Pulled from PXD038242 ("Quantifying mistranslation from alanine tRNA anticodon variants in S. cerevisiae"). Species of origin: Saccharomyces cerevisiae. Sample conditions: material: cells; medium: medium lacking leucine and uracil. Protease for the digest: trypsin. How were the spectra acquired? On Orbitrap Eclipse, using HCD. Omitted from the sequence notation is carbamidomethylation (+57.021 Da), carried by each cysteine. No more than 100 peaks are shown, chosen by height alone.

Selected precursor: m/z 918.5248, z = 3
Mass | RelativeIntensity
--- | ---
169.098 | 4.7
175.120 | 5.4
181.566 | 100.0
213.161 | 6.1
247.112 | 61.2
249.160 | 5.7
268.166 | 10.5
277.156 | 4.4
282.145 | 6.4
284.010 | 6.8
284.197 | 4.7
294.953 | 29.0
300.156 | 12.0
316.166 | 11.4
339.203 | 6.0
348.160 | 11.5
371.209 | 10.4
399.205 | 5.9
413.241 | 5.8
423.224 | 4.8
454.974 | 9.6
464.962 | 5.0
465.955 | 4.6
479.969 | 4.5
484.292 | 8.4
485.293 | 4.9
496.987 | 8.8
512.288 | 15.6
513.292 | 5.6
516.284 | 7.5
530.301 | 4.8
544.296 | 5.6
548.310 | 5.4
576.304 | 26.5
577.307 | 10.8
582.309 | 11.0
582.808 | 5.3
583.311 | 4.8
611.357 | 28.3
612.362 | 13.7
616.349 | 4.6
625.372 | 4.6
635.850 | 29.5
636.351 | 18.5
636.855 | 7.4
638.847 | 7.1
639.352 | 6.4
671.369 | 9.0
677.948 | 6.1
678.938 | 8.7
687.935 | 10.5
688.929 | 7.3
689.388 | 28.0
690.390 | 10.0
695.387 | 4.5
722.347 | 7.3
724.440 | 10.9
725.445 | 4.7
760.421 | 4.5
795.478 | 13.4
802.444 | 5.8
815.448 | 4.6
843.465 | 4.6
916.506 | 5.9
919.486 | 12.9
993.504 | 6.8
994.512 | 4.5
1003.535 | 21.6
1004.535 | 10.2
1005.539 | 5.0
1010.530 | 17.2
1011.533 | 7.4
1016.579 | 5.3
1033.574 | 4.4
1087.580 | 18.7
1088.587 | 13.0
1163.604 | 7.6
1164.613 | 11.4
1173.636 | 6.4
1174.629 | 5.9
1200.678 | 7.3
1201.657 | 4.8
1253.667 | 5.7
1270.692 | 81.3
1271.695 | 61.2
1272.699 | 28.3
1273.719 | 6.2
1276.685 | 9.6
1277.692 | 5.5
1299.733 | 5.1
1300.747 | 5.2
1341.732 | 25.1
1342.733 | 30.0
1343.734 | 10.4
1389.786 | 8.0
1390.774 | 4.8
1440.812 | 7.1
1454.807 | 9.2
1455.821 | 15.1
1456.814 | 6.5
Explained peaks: 175.120 [y1 +R]; 815.448 [y6]; 916.506 [y7 +T]; 1003.535 [y8 +S]; 1173.636 [y9 +K[+42.0106]]; 1270.692 [y10 +P]; 635.850 [y10²⁺]; 1341.732 [y11 +A]; 671.369 [y11²⁺]; 1454.807 [y12 +I]; 277.156 [b2 +YI]; 576.304 [b4 +EK[+42.0106]]; 689.388 [b5 +I]; 843.465 [b7 +PG]; 1087.580 [b9 +PF]; 544.296 [b9²⁺]; 1200.678 [b10 +L]; 1299.733 [b11 +V]; 1253.667 [y10-NH3]; 249.160 [a2]; 548.310 [a4]; 268.166 [int(IPG)]; 284.197 [int(VIA)]; 339.203 [int(APK[+42.0106])]; 399.205 [int(PGPF)]; 413.241 [int(IEK[+42.0106])]; 512.288 [int(PGPFL)]; 611.357 [int(PGPFLV)]; 513.292 [int(PGPFL) isotope]; 577.307 [b4 isotope]; 612.362 [int(PGPFLV) isotope]; 636.351 [y10²⁺ isotope]; 636.855 [y10²⁺ 2nd isotope]; 690.390 [b5 isotope]; 1004.535 [y8 isotope]; 1005.539 [y8 2nd isotope]; 1088.587 [b9 isotope]; 1271.695 [y10 isotope]; 1272.699 [y10 2nd isotope]; 1300.747 [b11 isotope]; 1342.733 [y11 isotope]; 1343.734 [y11 2nd isotope]; 1455.821 [y12 isotope]; 1456.814 [y12 2nd isotope]
Candidate sequences:
1) YIEK[+42.0106]IPGPFLVIAPK[+42.0106]STLNNWLR: 0.85
Molecular formula: C132H205N31O33
Calculated mass: 2752.5316 Da
Intensity explained: 53%
Backbone bonds with an ion: 14 of 22
Protein: ISWI chromatin-remodeling complex ATPase ISW1 (ISW1, P38144)
Protein positions: 240-262
Protein's organism: Saccharomyces cerevisiae
Measured neutral mass: 2752.553 Da